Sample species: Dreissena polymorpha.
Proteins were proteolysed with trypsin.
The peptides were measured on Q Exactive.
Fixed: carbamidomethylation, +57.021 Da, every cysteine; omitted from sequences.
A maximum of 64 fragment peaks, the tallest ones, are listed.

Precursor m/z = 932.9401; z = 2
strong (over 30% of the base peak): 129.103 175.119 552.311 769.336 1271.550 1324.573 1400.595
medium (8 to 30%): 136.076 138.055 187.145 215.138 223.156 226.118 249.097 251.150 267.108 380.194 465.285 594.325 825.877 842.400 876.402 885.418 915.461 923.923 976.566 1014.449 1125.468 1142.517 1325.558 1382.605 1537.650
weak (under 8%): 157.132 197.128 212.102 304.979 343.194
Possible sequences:
1) ITLHEEQEMSDYTIR [0.99]
Modifications: none
Chemical formula: C79H125N21O29S
Explained intensity: 79%
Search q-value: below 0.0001
Taxon: Dreissena polymorpha
Observed mass: 1863.866 Da
Residues the ladder does not order: M9-D11, Y12-I14
Annotation: 136.08 -> immonium Y, 175.12 -> y(1), 187.15 -> a(2), 197.13 -> b(2)-18, 215.14 -> b(2), 223.16 -> int. LH-28, 249.10 -> int. HE-18, 251.15 -> int. LH, 267.11 -> int. HE, 380.19 -> int. LHE, 465.29 -> b(4), 552.31 -> y(4), 594.33 -> b(5), 769.34 -> y(12)(2+), 825.88 -> y(13)(2+), 876.40 -> y(14)(2+), 885.42 -> y(7), 923.92 -> precursor-18(2+), 1014.45 -> y(8), 1125.47 -> y(9)-17, 1142.52 -> y(9), 1271.55 -> y(10), 1382.61 -> y(11)-18, 1400.60 -> y(11), 1537.65 -> y(12)